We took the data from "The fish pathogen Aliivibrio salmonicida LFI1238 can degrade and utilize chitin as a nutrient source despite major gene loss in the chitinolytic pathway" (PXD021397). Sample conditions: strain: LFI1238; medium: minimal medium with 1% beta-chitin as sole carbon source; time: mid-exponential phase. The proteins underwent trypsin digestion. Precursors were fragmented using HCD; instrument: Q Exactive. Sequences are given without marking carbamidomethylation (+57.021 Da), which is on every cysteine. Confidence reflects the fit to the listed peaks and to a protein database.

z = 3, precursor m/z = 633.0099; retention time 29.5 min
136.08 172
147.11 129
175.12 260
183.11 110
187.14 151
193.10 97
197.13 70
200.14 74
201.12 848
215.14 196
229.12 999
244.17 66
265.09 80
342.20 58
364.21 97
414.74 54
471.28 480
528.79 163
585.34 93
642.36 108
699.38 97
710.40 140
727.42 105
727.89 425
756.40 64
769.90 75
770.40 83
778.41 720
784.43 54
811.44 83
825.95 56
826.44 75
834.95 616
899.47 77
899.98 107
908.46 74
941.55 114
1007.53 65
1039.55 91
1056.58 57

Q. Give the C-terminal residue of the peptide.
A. Arginine [R].

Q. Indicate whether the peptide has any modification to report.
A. No, there is none to report.

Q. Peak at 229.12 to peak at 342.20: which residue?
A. Difference 113.08, in line with leucine or isoleucine (L/I) (residue mass 113.08).

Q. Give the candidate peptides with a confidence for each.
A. VEITGNNIDITPGIRER (prob. 99%)

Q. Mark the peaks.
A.
y1	175.12
IT-CO internal	187.14
IT-H2O internal	197.13
a2	201.12
IT internal	215.14
b2	229.12
b3	342.20
y6++	364.21
y7++	414.74
y8++	471.28
y9++	528.79
y10++	585.34
y11++	642.36
y12++	699.38
y6-NH3	710.40
y6	727.42
y13++	727.89
y14-NH3++	769.90
y14-NH3++ isotope	770.40
y14++	778.41
y7-NH3	811.44
y15-H2O++	825.95
y15-NH3++	826.44
y15++	834.95
y16++	899.47
y16++ isotope	899.98
y8	941.55
y9-NH3	1039.55
y9	1056.58

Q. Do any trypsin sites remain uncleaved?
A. The enzyme failed to cut after R15, giving a count of 1.

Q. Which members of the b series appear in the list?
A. b2 and b3.

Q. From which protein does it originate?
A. Ribosome-associated inhibitor A (raiA, B6EGD2), residues 3 to 19.

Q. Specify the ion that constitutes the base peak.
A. That peak, m/z 229.12, is b2: the first 2 residues (VE), charge 1+.